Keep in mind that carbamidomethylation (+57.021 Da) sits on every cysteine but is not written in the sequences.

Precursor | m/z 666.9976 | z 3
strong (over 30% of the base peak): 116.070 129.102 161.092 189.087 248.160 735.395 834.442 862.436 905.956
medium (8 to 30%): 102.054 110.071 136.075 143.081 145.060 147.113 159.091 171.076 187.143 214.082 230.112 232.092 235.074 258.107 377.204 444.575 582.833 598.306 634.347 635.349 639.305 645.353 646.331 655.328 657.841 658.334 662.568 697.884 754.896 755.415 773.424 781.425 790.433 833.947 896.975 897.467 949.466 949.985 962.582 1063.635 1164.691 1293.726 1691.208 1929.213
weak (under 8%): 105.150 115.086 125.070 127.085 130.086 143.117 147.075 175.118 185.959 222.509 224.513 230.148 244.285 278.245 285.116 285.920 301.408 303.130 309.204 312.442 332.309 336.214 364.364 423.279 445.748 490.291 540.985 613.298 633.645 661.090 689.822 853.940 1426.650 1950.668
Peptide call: TSSGSANTETTKVTGSLETK
Certainty: confident
Not ruled out: none
Mods: none
Molecular formula: C80H139N23O36
Calculated mass: 1997.9753 Da
Backbone bonds with an ion: 13 of 19
Protein match: Non-selective voltage-gated ion channel VDAC1 (VDAC1, P21796)
Protein positions: 42-61
Taxon: Homo sapiens
Measured neutral mass: 1997.971 Da
Order not shown by the fragments: G4-A6, T8-E9, T10-K12, G15-S16
What each peak is: 102.054 Imm-E, 116.070 y2-NH3^2, 129.102 y1-H2O, 130.086 y1-NH3, 145.060 internal-SG, 147.113 y1, 161.092 a2, 171.076 b2-H2O, 189.087 b2, 214.082 internal-SSG-H2O, 230.148 y2-H2O, 232.092 internal-SSG, 248.160 y2, 258.107 b3-H2O, 303.130 internal-SGSA, 377.204 y3, 490.291 y4, 582.833 y11^2, 634.347 y6, 697.884 y13^2, 735.395 y7, 754.896 y14^2, 834.442 y8, 853.940 y17-NH3^2, 862.436 y17^2, 905.956 y18^2, 949.466 y19^2

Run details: The sample was prepared from Homo sapiens. The peptide ions were fragmented by HCD.